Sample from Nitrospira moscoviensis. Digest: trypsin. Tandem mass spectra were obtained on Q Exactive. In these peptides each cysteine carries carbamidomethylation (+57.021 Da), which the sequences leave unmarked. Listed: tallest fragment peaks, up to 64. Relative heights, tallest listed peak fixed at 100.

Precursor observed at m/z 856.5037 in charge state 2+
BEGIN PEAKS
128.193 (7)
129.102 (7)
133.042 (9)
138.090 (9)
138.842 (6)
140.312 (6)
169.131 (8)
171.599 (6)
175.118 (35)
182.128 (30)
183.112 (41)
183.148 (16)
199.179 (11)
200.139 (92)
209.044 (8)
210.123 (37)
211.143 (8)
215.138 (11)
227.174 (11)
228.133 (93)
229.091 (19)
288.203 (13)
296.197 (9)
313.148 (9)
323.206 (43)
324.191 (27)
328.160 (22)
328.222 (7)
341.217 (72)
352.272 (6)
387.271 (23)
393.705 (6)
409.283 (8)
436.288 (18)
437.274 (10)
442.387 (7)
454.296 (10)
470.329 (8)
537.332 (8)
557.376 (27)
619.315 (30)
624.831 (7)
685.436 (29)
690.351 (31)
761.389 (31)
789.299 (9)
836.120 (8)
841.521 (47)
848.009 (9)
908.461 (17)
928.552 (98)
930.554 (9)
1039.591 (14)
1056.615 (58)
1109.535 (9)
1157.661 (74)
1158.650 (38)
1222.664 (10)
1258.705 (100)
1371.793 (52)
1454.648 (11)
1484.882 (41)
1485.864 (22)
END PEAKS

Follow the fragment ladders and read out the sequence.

The neutral mass is 1710.993 Da for the 2+ precursor at m/z 856.5037.

With water plus a proton (19.018) as the starting point, the y ladder from the C-terminus reads:
y1 175.118: +156.100 = R
y2 288.203: +113.085 = L/I
y3 387.271: +99.068 = V
y5 557.376: +170.105 = a gap that could be A + V, or G + L/I
y6 685.436: +128.060 = Q
y ion 841.521: +156.085 = a gap that could be R, or G + V
y ion 928.552: +87.031 = S
y ion 1056.615: +128.063 = Q
y ion 1157.661: +101.046 = T
y ion 1258.705: +101.044 = T
y ion 1371.793: +113.088 = L/I
y ion 1484.882: +113.089 = L/I
Gap from the last y ion to MH+: 227.12 = a gap that could be L/I + N, or Q + V

b series read N-terminus first; origin at a proton (1.007):
b2 228.133: +227.126 = a gap that could be A + R, or L/I + N, or Q + V
b3 341.217: +113.084 = L/I
b4 454.296: +113.079 = L/I

That gives [227.126]LLTTQS[156.085]Q[170.105]VLR; these steps do not settle the rest. L is written for L/I.

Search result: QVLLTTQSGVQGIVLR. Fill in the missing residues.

227.126 Da is QV, whose residues add up to 227.127.
156.085 Da is GV, whose residues add up to 156.090.
170.105 Da is GI, whose residues add up to 170.106.
Peptide mass: 1710.999 Da (calculated).

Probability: 0.99
Peak identities: {"y1": 175.118, "internal LL-CO": 199.179, "a2": 200.139, "b2-H2O": 210.123, "internal LT": 215.138, "internal LL": 227.174, "b2": 228.133, "y2": 288.203, "b3-H2O": 323.206, "b3-NH3": 324.191, "internal LLT": 328.222, "b3": 341.217, "y3": 387.271, "b4-H2O": 436.288, "b4-NH3": 437.274, "b4": 454.296, "b5-H2O": 537.332, "y5": 557.376, "y6": 685.436, "y8": 841.521, "y9": 928.552, "y10-NH3": 1039.591, "y10": 1056.615, "y11": 1157.661, "y12": 1258.705, "y13": 1371.793, "y14": 1484.882}
Likely co-fragmented peptide: NNVCFGGGVPIGGACNSFAAGTATNR, 3+, precursor 857.06. Ions: b2 229.091, b3 328.160, y6 619.315, y7 690.351, y8 761.389, y9 908.461, y11 1109.535, y15 1454.648